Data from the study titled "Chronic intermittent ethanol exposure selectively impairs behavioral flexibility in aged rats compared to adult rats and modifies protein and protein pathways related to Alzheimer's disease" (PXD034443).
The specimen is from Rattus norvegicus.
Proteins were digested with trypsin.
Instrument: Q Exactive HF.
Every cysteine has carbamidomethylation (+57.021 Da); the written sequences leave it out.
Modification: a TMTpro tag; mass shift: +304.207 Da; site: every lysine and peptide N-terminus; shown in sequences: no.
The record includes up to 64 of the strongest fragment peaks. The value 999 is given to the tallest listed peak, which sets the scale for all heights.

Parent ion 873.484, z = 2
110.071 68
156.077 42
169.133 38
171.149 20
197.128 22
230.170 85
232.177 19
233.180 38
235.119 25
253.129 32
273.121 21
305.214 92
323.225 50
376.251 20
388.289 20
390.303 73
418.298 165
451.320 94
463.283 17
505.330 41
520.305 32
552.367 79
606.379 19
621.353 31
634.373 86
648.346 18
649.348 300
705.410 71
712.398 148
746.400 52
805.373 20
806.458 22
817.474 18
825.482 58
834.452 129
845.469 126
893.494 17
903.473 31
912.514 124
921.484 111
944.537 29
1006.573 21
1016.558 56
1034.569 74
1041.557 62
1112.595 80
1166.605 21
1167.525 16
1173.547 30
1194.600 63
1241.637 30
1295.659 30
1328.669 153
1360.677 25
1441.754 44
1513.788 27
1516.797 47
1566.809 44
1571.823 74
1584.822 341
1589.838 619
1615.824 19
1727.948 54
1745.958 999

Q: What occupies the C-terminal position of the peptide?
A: Lysine (K)

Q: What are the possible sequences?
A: ISEAESLCTK (confidence 0.99)

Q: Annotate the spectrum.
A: 451.320 y1 +K | 552.367 y2 +T | 712.398 y3 +C | 825.482 y4 +L | 912.514 y5 +S | 1041.557 y6 +E | 1112.595 y7 +A | 1241.637 y8 +E | 1328.669 y9 +S | 418.298 b1 +I | 505.330 b2 +S | 634.373 b3 +E | 705.410 b4 +A | 834.452 b5 +E | 921.484 b6 +S | 1034.569 b7 +L | 1194.600 b8 +C | 1295.659 b9 +T | 903.473 b6-H2O | 1016.558 b7-H2O | 390.303 a1 | 606.379 a3 | 806.458 a5 | 893.494 a6 | 1006.573 a7 | 1166.605 a8 | 1745.958 prec | 305.214 intact tag

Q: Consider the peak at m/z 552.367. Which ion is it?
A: At m/z 552.367: y2, corresponding to the last 2 residues (TK), charge 1+.

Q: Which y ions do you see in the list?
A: y1, y2, y3, y4, y5, y6, y7, y8 and y9.

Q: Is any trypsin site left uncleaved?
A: None.

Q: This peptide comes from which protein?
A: SKI3 subunit of superkiller complex (Skic3, D3ZL50), residues 1341 to 1350.